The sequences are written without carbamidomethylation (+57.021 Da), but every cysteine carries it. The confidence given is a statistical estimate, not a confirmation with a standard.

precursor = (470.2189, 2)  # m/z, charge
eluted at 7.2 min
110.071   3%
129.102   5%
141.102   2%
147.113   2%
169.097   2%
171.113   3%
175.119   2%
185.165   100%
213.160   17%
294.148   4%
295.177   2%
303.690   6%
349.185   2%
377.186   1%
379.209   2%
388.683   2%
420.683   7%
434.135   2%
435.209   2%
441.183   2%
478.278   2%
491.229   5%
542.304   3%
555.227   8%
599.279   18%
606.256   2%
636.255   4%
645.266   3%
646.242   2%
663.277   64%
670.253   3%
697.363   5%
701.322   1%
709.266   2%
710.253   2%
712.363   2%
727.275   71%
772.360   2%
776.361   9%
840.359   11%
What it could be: {"VIGDNM(ox)M(ox)K": "99%"}
Elemental formula: C37H66N10O14S2
Mass error: +3.3 ppm
Bonds covered: 7 of 7
Measured neutral mass: 938.423 Da
Residues the ladder does not order: none
Explained peaks: 129.102 = y1-18 | 147.113 = y1 | 171.113 = internal IG | 185.165 = a2 | 213.160 = b2 | 294.148 = y2 | 377.186 = y3-64 | 388.683 = y7-64^2 | 420.683 = y7^2 | 434.135 = internal GDNM(ox) | 441.183 = y3 | 491.229 = y4-64 | 555.227 = y4 | 606.256 = y5-64 | 663.277 = y6-64 | 670.253 = y5 | 709.266 = y6-18 | 710.253 = y6-17 | 727.275 = y6 | 776.361 = y7-64 | 840.359 = y7

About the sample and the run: Proteins were digested with trypsin. Spectra were acquired by HCD fragmentation; the instrument was Orbitrap Exploris 480.